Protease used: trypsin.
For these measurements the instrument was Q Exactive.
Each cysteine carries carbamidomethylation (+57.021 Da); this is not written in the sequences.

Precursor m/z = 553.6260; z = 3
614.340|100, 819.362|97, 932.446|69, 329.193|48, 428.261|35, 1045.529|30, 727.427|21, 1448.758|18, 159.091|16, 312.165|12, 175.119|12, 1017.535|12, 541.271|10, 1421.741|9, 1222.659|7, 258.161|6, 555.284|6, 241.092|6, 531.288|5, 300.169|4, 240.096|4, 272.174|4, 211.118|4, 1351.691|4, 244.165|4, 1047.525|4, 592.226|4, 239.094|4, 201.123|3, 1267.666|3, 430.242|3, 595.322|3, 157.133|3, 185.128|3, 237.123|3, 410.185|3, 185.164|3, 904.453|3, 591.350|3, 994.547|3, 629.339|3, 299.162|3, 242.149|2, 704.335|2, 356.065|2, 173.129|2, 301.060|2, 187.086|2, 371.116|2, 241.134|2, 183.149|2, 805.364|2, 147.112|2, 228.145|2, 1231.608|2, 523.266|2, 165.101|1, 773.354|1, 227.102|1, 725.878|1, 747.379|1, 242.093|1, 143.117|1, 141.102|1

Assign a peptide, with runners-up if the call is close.
ARPSEYDLLWVPGR 99%

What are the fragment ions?
imm. W 159.09
y3(2+) 165.10
y1 175.12
b2-17 211.12
b2 228.15
internal-LW-28 272.17
y5-17(2+) 299.16
internal-LW 300.17
y3-17 312.17
y3 329.19
b7(2+) 410.19
y4 428.26
b9(2+) 523.27
b5 541.27
internal-PSEYD 592.23
y5 614.34
b6 704.34
y6 727.43
b7 819.36
a8 904.45
b8 932.45
a9 1017.54
b9 1045.53
b10 1231.61

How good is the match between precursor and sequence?
Error in ppm: -0.9 (calculated m/z 553.6265).

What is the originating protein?
Partitioning defective 3 homolog B (PARD3B, Q8TEW8), residues 1051 to 1064.

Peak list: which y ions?
y1, y3, y4, y5 and y6.

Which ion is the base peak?
mz=614.340; ion=y5; description=the last 5 residues (WVPGR), charge 1+